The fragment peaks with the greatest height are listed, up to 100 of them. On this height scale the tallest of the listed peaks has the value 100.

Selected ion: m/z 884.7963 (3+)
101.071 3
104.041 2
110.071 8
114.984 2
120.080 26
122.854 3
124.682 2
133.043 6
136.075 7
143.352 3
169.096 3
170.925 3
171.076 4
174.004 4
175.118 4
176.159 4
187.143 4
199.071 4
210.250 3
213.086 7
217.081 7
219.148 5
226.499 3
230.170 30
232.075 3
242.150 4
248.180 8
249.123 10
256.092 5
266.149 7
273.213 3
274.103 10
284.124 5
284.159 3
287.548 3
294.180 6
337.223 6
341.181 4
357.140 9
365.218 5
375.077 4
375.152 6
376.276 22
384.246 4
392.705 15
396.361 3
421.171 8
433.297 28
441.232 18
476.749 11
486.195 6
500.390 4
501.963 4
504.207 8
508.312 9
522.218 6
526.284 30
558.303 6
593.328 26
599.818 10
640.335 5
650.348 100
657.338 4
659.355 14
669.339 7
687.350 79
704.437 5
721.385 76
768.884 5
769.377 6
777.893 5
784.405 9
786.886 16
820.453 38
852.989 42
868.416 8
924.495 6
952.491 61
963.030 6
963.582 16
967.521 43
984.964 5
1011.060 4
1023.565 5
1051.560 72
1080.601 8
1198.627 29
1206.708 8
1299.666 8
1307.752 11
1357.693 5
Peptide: (+229.16)-PGSSEPPAVFTGDTLFVAGC(+57.02)GK(+229.16) (almost certain, 99%)
Molecular formula: C113[13C]8H188N26[15N]2O36S
Theoretical neutral mass: 2651.3671 Da
Precursor error: -0.0 ppm
Matched intensity: 66%
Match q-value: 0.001
Species: Felis catus
Ions assigned: 376.28 is y1, 433.30 is y2, 593.33 is y3, 650.35 is y4, 721.39 is y5, 820.45 is y6, 967.52 is y7, 1080.60 is y8, 384.25 is b2, 558.30 is b4, 687.35 is b5, 784.41 is b6, 952.49 is b8, 1051.56 is b9, 1198.63 is b10, 1299.67 is b11, 640.34 is y10-NH3++, 669.34 is b5-H2O, 659.36 is a5, 924.50 is a8, 1023.57 is a9, 169.10 is internal PA, 199.07 is internal SE-H2O, 217.08 is internal SE, 249.12 is internal FT, 256.09 is internal TGD-H2O, 266.15 is internal PPA, 274.10 is internal TGD, 365.22 is internal PPAV, 375.15 is internal TGDT, 421.17 is internal FTGD, 120.08 is immonium F, 133.04 is immonium C(cam), 230.17 is tag ion

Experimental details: Derived from Felis catus. Experimental condition: material: kidney cortex. Protease for the digest: trypsin. MS instrument: Orbitrap Fusion Lumos.